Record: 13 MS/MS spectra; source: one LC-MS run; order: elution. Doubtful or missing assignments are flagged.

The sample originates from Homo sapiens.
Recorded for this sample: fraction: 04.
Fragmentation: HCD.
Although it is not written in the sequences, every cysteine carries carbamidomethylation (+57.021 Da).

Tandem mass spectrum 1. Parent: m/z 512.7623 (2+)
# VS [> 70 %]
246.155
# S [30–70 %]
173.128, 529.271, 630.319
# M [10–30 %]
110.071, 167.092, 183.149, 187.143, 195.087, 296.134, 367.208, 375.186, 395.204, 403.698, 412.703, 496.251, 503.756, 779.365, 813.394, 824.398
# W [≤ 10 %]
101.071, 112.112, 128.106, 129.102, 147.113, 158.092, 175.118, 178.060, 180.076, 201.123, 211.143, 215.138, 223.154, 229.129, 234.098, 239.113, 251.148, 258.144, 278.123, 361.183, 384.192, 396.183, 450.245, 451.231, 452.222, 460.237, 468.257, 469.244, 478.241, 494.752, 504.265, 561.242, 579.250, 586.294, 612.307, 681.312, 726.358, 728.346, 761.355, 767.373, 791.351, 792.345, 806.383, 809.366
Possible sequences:
  SIGHTPADAR	very high, 99%
Fragment matches: {"175.118": "y1", "246.155": "y2", "361.183": "y3", "529.271": "y5", "630.319": "y6", "767.373": "y7", "384.192": "y7++", "824.398": "y8", "412.703": "y8++", "469.244": "y9++", "201.123": "b2", "258.144": "b3", "395.204": "b4", "496.251": "b5", "779.365": "b8", "158.092": "y1-NH3", "229.129": "y2-NH3", "612.307": "y6-H2O", "375.186": "y7-H2O++", "806.383": "y8-H2O", "403.698": "y8-H2O++", "460.237": "y9-H2O++", "478.241": "b5-H2O", "761.355": "b8-H2O", "173.128": "a2", "367.208": "a4", "468.257": "a5", "503.756": "precursor-H2O++", "167.092": "GH-CO internal", "195.087": "GH internal", "239.113": "HT internal", "278.123": "GHT-H2O internal", "296.134": "GHT internal", "110.071": "immonium H"}

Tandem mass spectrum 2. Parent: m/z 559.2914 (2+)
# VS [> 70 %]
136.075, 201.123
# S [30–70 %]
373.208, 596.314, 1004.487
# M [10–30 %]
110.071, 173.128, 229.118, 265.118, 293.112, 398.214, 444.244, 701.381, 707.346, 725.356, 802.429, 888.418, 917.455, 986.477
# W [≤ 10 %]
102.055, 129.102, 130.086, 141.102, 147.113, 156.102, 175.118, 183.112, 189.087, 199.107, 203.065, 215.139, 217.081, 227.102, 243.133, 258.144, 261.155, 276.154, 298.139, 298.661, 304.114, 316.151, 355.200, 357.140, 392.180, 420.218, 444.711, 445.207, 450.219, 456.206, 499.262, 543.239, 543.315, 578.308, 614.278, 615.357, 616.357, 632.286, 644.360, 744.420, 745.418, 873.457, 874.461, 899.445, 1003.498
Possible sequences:
  ISDTGTVAPEK	very high, 99%
Fragment matches: {"147.113": "y1", "276.154": "y2", "373.208": "y3", "444.244": "y4", "543.315": "y5", "644.360": "y6", "701.381": "y7", "802.429": "y8", "917.455": "y9", "1004.487": "y10", "201.123": "b2", "316.151": "b3", "129.102": "y1-H2O", "130.086": "y1-NH3", "258.144": "y2-H2O", "355.200": "y3-H2O", "899.445": "y9-H2O", "986.477": "y10-H2O", "183.112": "b2-H2O", "298.139": "b3-H2O", "456.206": "b5-H2O", "173.128": "a2", "189.087": "DT-CO internal", "199.107": "PE-CO internal", "203.065": "SD internal", "217.081": "DT internal", "227.102": "PE internal", "304.114": "SDT internal", "102.055": "immonium E"}

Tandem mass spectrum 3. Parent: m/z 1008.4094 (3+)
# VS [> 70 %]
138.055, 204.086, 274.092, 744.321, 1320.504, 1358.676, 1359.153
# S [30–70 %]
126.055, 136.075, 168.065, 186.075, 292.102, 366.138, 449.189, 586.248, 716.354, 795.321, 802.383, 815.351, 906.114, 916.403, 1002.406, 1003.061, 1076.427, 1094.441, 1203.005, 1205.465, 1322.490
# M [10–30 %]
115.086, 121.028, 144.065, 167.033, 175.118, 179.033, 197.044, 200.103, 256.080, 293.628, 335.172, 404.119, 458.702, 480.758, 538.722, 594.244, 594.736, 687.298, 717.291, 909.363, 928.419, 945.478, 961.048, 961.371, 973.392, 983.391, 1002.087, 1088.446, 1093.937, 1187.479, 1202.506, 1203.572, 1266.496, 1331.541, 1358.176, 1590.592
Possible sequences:
  AAGYEQSEHNVCQDIDECTAGTHNCR selected as M+1	moderate, 70%
  AAGYEQSEHN(deam)VCQDIDECTAGTHNCR	very low, 15%
  AAGYEQ(deam)SEHNVCQDIDECTAGTHNCR	very low, 5%
Fragment matches under the best match: {"175.118": "y1", "449.189": "y3", "586.248": "y4", "293.628": "y4++", "687.298": "y5", "744.321": "y6", "815.351": "y7", "916.403": "y8", "458.702": "y8++", "1076.427": "y9", "538.722": "y9++", "1205.465": "y10", "1320.504": "y11", "717.291": "y12++", "1093.937": "y18++", "200.103": "b3", "973.392": "b9", "795.321": "b14++", "909.363": "b16++", "1187.479": "y10-H2O", "594.244": "y10-H2O++", "594.736": "y10-NH3++", "115.086": "a2", "1002.087": "precursor-H2O+++", "1002.406": "precursor-NH3+++", "404.119": "CQD internal", "136.075": "immonium Y", "1094.441": "y18++ isotope"}

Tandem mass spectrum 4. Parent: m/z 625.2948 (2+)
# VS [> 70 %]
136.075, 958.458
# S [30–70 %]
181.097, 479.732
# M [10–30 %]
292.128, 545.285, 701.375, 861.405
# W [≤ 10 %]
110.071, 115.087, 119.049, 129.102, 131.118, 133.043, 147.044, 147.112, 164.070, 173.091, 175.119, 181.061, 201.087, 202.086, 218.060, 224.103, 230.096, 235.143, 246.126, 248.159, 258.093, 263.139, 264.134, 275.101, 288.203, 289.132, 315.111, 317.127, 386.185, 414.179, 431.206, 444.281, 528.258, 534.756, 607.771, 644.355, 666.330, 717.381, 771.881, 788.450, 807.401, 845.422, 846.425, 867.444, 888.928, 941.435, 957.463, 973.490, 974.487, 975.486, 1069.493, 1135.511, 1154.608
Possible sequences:
  YQPCGVPCLR	very high, 99%
Fragment matches: {"175.119": "y1", "288.203": "y2", "545.285": "y4", "644.355": "y5", "701.375": "y6", "861.405": "y7", "431.206": "y7++", "958.458": "y8", "479.732": "y8++", "292.128": "b2", "528.258": "y4-NH3", "941.435": "y8-NH3", "1069.493": "y9-NH3", "275.101": "b2-NH3", "264.134": "a2", "218.060": "CG internal", "315.111": "PCG internal", "317.127": "CGV internal", "414.179": "PCGV internal", "133.043": "immonium C(cam)", "136.075": "immonium Y"}

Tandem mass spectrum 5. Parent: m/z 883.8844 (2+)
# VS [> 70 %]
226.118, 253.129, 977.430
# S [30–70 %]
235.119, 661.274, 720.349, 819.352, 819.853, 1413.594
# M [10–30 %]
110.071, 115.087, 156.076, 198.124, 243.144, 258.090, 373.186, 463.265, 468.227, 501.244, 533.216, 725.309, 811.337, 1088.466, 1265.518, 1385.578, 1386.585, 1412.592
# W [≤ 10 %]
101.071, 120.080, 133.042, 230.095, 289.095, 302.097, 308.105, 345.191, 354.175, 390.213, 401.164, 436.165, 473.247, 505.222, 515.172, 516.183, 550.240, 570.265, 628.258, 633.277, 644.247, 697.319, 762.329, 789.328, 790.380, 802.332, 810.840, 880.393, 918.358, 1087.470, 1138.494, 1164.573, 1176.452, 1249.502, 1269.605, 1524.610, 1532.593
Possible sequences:
  GAPQFCQPCPCPLPH selected as M+1	high, 90%
Fragment matches: {"156.076": "y1", "253.129": "y2", "463.265": "y4", "720.349": "y6", "977.430": "y8", "1265.518": "y10", "1412.592": "y11", "819.352": "y13++", "226.118": "b3", "354.175": "b4", "501.244": "b5", "661.274": "b6", "789.328": "b7", "235.119": "y2-H2O", "1088.466": "y9-NH3", "810.840": "y13-NH3++", "644.247": "b6-NH3", "101.071": "a2", "198.124": "a3", "473.247": "a5", "633.277": "a6", "230.095": "PC-CO internal", "258.090": "PC internal", "289.095": "CQ internal", "308.105": "FC internal", "373.186": "PQF internal", "436.165": "QFC internal", "468.227": "PCPL internal", "515.172": "PCPC internal", "533.216": "PQFC internal", "725.309": "PCPCPL internal", "110.071": "immonium H", "120.080": "immonium F", "133.042": "immonium C(cam)", "811.337": "y13-NH3++ isotope", "819.853": "y13++ isotope", "1413.594": "y11 isotope"}

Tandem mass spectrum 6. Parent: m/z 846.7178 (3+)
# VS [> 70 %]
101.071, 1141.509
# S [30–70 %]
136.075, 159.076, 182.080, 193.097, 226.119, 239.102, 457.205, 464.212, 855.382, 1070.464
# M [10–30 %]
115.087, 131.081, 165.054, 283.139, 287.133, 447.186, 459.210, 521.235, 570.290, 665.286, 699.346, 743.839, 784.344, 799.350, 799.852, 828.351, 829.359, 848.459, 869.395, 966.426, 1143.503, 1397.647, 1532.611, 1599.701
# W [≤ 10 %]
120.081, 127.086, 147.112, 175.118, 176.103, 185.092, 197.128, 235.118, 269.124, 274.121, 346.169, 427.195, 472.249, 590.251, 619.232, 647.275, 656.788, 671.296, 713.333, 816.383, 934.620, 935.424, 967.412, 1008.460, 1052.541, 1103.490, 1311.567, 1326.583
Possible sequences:
  SAQPSPHYMAAPSSGQIYGSGPQGY	high, 90%
Fragment matches: {"182.080": "y1", "239.102": "y2", "464.212": "y4", "521.235": "y5", "665.286": "y7", "828.351": "y8", "159.076": "b2", "287.133": "b3", "1070.464": "b10", "1141.509": "b11", "799.350": "b16++", "447.186": "y4-NH3", "590.251": "y6-H2O", "647.275": "y7-H2O", "269.124": "b3-H2O", "131.081": "a2", "185.092": "PS internal", "226.119": "QP internal", "235.118": "PH internal", "274.121": "MAA internal", "283.139": "GPQ internal", "457.205": "PSSGQ internal", "570.290": "PSSGQI internal", "671.296": "PHYMAA internal", "101.071": "immonium Q", "136.075": "immonium Y"}

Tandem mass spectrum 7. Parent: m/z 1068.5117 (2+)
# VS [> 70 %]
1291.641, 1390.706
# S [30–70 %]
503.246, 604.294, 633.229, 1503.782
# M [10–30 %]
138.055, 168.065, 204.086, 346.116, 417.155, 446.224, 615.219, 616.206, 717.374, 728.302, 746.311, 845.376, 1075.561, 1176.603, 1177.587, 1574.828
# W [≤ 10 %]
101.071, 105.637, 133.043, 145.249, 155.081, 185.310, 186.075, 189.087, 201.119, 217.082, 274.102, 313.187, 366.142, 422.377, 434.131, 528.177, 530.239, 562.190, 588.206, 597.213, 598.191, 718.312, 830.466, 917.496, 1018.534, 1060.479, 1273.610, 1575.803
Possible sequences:
  SEGCQAIVDTGTSLITGPSDK	very high, 99%
Fragment matches: {"446.224": "y4", "503.246": "y5", "604.294": "y6", "717.374": "y7", "830.466": "y8", "917.496": "y9", "1018.534": "y10", "1075.561": "y11", "1176.603": "y12", "1291.641": "y13", "1390.706": "y14", "1503.782": "y15", "1574.828": "y16", "217.082": "b2", "274.102": "b3", "434.131": "b4", "562.190": "b5", "633.229": "b6", "746.311": "b7", "845.376": "b8", "1273.610": "y13-H2O", "615.219": "b6-H2O", "616.206": "b6-NH3", "728.302": "b7-H2O", "189.087": "a2", "155.081": "GP internal", "313.187": "QAI internal", "346.116": "GCQ internal", "417.155": "GCQA internal", "101.071": "immonium Q", "133.043": "immonium C(cam)"}

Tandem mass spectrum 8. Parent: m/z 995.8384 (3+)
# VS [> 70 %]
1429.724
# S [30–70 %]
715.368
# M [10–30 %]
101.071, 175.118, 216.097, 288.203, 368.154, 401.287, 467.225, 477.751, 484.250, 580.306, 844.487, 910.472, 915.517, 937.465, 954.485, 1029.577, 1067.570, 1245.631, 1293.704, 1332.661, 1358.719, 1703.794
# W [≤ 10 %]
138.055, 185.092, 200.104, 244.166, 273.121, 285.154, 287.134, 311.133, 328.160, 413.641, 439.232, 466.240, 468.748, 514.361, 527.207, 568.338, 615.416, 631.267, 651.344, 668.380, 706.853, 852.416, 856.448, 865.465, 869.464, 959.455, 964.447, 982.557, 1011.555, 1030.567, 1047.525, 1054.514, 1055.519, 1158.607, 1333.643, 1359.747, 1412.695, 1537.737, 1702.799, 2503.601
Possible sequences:
  QAQGVLASQALSQGSEPSSENANDTIILR selected as M+1	high, 90%
Fragment matches: {"175.118": "y1", "288.203": "y2", "401.287": "y3", "615.416": "y5", "844.487": "y7", "915.517": "y8", "1029.577": "y9", "1158.607": "y10", "1245.631": "y11", "1332.661": "y12", "1429.724": "y13", "715.368": "y13++", "1702.799": "y16", "959.455": "y18++", "200.104": "b2", "328.160": "b3", "484.250": "b5", "668.380": "b7", "954.485": "b10", "1067.570": "b11", "1011.555": "y9-H2O", "1412.695": "y13-NH3", "706.853": "y13-NH3++", "311.133": "b3-NH3", "368.154": "b4-NH3", "466.240": "b5-H2O", "467.225": "b5-NH3", "580.306": "b6-NH3", "651.344": "b7-NH3", "865.465": "b9-H2O", "937.465": "b10-NH3", "1537.737": "b16-H2O", "101.071": "a1", "185.092": "PS internal", "216.097": "SQ internal", "273.121": "SQG internal", "285.154": "QGV internal", "287.134": "ASQ internal", "1703.794": "y16 isotope"}

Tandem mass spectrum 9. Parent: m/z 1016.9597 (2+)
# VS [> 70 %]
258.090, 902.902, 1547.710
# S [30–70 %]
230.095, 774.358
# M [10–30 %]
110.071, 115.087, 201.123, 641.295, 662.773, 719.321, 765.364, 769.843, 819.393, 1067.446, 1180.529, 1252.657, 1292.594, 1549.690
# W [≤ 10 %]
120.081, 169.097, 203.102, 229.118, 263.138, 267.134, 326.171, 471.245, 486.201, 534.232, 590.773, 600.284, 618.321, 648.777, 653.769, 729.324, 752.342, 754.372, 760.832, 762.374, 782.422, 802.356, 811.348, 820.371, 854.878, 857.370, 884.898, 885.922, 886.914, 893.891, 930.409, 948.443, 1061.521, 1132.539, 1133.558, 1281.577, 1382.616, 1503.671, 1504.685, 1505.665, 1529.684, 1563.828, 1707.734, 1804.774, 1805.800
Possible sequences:
  DLPCPGTCALEGGSHITTF	very high, 99%
Fragment matches: {"267.134": "y2", "618.321": "y5", "762.374": "y7", "819.393": "y8", "948.443": "y9", "1061.521": "y10", "1292.594": "y12", "1547.710": "y15", "774.358": "y15++", "1707.734": "y16", "1804.774": "y17", "902.902": "y17++", "229.118": "b2", "326.171": "b3", "486.201": "b4", "1529.684": "y15-H2O", "765.364": "y15-H2O++", "893.891": "y17-H2O++", "1067.446": "b10-H2O", "201.123": "a2", "203.102": "TT internal", "230.095": "PC-CO internal", "258.090": "PC internal", "110.071": "immonium H", "120.081": "immonium F"}

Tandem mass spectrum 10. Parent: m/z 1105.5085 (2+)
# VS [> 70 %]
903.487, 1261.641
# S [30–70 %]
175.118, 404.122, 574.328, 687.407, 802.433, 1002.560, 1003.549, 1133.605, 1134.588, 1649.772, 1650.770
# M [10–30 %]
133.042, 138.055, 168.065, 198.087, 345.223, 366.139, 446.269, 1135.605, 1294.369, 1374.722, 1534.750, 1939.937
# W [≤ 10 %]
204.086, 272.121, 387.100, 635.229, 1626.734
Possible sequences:
  GDVCQDCIQMVTDIQTAVR selected as M+1	high, 90%
Fragment matches: {"175.118": "y1", "345.223": "y3", "446.269": "y4", "574.328": "y5", "687.407": "y6", "802.433": "y7", "903.487": "y8", "1002.560": "y9", "1133.605": "y10", "1261.641": "y11", "1374.722": "y12", "1534.750": "y13", "1649.772": "y14", "272.121": "b3", "404.122": "CQD internal", "133.042": "immonium C(cam)", "1650.770": "y14 isotope"}

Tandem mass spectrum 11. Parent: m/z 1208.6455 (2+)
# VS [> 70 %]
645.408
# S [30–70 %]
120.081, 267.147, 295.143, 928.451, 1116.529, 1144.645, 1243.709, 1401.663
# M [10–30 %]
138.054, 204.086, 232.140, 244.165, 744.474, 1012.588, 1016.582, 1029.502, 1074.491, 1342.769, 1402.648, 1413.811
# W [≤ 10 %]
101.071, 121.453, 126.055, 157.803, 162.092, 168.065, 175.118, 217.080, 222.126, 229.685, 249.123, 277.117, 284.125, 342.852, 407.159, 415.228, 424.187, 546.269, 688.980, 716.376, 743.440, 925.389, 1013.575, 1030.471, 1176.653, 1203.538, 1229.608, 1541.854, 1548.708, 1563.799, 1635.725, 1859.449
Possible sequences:
  IASGTSEQTQAVVQSNAVPLFLR	high, 90%
Fragment matches: {"175.118": "y1", "645.408": "y5", "744.474": "y6", "1016.582": "y9", "1144.645": "y10", "1243.709": "y11", "1342.769": "y12", "1413.811": "y13", "1541.854": "y14", "1074.491": "b11", "244.165": "a3", "101.071": "immonium Q", "120.081": "immonium F"}

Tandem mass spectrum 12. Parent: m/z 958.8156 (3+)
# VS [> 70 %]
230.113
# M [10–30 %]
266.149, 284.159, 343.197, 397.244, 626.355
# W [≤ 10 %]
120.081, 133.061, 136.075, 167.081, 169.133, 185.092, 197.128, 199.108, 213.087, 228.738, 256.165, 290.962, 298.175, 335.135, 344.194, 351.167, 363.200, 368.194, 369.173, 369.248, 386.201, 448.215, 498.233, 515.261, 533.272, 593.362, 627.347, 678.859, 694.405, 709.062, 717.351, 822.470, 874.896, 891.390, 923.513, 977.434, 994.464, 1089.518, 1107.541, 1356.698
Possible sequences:
  QLGSFPSNYLSNNNQTSVTPVPSVLPN	high, 90%
Fragment matches: {"133.061": "y1", "230.113": "y2", "343.197": "y3", "626.355": "y6", "822.470": "y8", "923.513": "y9", "386.201": "b4", "533.272": "b5", "717.351": "b7", "994.464": "b9", "1107.541": "b10", "213.087": "y2-NH3", "368.194": "b4-H2O", "369.173": "b4-NH3", "515.261": "b5-H2O", "977.434": "b9-NH3", "1089.518": "b10-H2O", "167.081": "PS-H2O internal", "169.133": "PV-CO internal", "185.092": "PS internal", "197.128": "PV internal", "199.108": "TP internal", "266.149": "VPS-H2O internal", "284.159": "VPS internal", "298.175": "VTP internal", "397.244": "VTPV internal", "593.362": "PVPSVL internal", "120.081": "immonium F", "136.075": "immonium Y"}

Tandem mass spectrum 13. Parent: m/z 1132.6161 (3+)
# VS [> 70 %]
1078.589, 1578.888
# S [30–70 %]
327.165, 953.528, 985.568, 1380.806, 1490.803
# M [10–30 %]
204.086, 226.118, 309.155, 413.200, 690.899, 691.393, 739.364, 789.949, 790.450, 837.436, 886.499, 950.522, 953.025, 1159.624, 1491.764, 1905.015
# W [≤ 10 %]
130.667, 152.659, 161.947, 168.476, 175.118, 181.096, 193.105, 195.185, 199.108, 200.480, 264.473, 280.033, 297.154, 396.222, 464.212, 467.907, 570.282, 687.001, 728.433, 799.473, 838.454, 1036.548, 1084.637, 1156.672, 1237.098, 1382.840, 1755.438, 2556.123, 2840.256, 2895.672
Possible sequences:
  LPGSSQPAVLQPSVEPTQPTPQAVVSAAQAGLLR selected as M+1	high, 85%
Fragment matches: {"175.118": "y1", "728.433": "y7", "799.473": "y8", "886.499": "y9", "985.568": "y10", "1084.637": "y11", "1380.806": "y14", "690.899": "y14++", "1578.888": "y16", "789.949": "y16++", "1905.015": "y19", "953.025": "y19++", "570.282": "b6", "837.436": "b9", "950.522": "b10", "1078.589": "b11", "1490.803": "b15", "181.096": "PT-H2O internal", "199.108": "PT internal", "226.118": "QP internal", "297.154": "QPA internal", "309.155": "PTQ-H2O internal", "327.165": "PTQ internal", "396.222": "QPAV internal", "413.200": "PSVE internal", "790.450": "y16++ isotope", "953.528": "y19++ isotope"}